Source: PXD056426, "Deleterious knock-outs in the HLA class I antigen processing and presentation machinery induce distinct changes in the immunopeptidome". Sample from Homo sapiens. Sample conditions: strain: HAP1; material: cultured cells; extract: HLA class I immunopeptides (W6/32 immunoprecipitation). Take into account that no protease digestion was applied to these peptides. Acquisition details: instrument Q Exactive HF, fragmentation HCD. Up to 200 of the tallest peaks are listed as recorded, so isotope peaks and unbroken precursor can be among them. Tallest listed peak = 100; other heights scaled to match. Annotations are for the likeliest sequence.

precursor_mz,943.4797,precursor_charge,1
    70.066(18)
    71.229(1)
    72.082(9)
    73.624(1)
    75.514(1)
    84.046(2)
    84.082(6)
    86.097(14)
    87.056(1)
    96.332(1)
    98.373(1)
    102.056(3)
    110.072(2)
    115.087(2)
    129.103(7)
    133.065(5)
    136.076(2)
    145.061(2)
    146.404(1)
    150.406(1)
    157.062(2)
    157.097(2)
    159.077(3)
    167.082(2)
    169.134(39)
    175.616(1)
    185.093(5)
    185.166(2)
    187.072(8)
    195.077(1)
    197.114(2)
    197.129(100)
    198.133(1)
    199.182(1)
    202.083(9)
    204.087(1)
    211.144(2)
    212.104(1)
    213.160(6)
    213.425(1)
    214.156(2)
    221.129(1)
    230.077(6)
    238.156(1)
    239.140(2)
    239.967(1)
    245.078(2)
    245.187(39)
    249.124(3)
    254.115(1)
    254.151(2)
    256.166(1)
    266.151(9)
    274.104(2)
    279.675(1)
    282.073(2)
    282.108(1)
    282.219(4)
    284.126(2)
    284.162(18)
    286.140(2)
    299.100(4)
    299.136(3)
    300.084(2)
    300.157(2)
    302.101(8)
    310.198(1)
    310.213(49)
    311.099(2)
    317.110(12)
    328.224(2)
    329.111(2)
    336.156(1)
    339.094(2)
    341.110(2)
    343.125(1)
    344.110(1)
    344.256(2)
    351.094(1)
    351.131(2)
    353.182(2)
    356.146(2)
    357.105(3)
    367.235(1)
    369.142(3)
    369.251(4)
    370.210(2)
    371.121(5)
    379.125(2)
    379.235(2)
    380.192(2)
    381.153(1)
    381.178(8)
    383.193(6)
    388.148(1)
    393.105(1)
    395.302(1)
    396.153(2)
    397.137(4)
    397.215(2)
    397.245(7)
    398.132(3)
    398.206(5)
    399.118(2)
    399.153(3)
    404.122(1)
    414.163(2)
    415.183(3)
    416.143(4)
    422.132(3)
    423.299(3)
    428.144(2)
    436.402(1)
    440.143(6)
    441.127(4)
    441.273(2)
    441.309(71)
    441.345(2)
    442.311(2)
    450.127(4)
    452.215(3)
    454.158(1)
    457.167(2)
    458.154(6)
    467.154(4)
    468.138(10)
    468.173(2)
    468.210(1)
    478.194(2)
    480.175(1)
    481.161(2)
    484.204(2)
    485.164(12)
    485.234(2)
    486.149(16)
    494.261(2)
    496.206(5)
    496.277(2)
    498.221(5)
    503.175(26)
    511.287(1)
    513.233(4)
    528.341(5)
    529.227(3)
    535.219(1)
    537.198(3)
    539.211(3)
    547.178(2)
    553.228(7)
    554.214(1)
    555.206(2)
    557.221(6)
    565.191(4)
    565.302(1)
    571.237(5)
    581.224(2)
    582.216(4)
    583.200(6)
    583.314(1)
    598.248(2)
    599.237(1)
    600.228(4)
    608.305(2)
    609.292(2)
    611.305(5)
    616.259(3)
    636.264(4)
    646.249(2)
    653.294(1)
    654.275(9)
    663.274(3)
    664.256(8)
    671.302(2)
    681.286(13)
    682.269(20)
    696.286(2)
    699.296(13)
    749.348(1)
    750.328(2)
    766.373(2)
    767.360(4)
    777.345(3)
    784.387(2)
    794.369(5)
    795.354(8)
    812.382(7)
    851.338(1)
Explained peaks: 245.187 y2 +IL | 344.256 y3 +V | 441.309 y4 +P | 528.341 y5 +S | 187.072 b2 +GE | 302.101 b3 +D | 416.143 b4 +N | 503.175 b5 +S | 600.228 b6 +P | 699.296 b7 +V | 812.382 b8 +I | 423.299 y4-H2O | 398.132 b4-H2O | 399.118 b4-NH3 | 485.164 b5-H2O | 486.149 b5-NH3 | 582.216 b6-H2O | 583.200 b6-NH3 | 681.286 b7-H2O | 682.269 b7-NH3 | 794.369 b8-H2O | 795.354 b8-NH3 | 159.077 a2 | 274.104 a3 | 388.148 a4 | 671.302 a7 | 784.387 a8 | 266.151 int SPV-H2O | 284.162 int SPV | 299.100 int DNS-H2O | 299.136 int NSP | 310.213 int PVI | 317.110 int DNS | 397.245 int SPVI | 398.206 int NSPV | 414.163 int DNSP | 70.066 imm P | 72.082 imm V | 84.046 imm E-H2O | 86.097 imm L/I | 87.056 imm N | 102.056 imm E | 442.311 y4 M+1
Peptide matches: {"GEDNSPVIL": "confident"}
Modified residues: none
Elemental formula: C40H66N10O16
Calculated monoisotopic mass: 942.4658 Da
Intensity explained: 47%
Cleavages seen: 7 of 8
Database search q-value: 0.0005
Source protein: DNA polymerase iota (POLI, Q9UNA4)
Taxon: Homo sapiens